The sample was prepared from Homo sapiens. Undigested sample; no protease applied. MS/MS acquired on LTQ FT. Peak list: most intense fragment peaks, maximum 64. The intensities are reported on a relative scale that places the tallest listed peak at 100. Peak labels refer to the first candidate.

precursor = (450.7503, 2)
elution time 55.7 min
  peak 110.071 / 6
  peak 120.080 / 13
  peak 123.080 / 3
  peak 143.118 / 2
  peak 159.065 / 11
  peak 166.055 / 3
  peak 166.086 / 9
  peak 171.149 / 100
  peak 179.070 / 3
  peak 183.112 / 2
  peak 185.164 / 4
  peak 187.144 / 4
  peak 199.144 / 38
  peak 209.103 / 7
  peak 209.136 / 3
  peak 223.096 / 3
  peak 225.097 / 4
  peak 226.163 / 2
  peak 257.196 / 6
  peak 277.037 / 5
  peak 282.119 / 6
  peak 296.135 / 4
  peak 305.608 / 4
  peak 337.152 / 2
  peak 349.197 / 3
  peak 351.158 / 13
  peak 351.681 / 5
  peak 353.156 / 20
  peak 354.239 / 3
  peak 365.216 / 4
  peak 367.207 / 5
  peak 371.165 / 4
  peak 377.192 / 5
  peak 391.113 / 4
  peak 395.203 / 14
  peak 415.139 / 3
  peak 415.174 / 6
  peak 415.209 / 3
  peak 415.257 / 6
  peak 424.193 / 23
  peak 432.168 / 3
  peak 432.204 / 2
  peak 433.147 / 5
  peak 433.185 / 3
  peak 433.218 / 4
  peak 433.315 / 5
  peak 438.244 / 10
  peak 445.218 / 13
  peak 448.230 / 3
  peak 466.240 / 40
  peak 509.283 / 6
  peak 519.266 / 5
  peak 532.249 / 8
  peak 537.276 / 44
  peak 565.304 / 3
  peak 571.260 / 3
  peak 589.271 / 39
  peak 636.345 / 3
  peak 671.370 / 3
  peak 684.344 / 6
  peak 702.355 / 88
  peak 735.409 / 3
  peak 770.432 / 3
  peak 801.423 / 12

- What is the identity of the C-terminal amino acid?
  Phenylalanine, written F.

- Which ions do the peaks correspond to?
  {"y1": 166.086, "y4": 445.218, "y5": 532.249, "y6": 589.271, "y7": 702.355, "y7 2+": 351.681, "y8": 801.423, "b2": 199.144, "b8": 735.409, "y6-H2O": 571.260, "y7-H2O": 684.344, "a2": 171.149, "internal HA": 209.103, "internal SH": 225.097, "internal GSH": 282.119, "internal SHA": 296.135, "internal GSHA": 353.156, "internal IGSH": 395.203, "imm. H": 110.071, "imm. F": 120.080}

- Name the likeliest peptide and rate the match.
  VVIGSHAAF
Certainty: confident

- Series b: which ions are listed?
  b2 and b8.

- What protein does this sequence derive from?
  Prenylated Rab acceptor protein 1 (RABAC1, Q9UI14), residues 161 to 169.

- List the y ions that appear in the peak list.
  y1, y4, y5, y6, y7 and y8.

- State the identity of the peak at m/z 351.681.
  Identity of m/z 351.681: y7 2+ - the last 7 residues (IGSHAAF), charge 2+.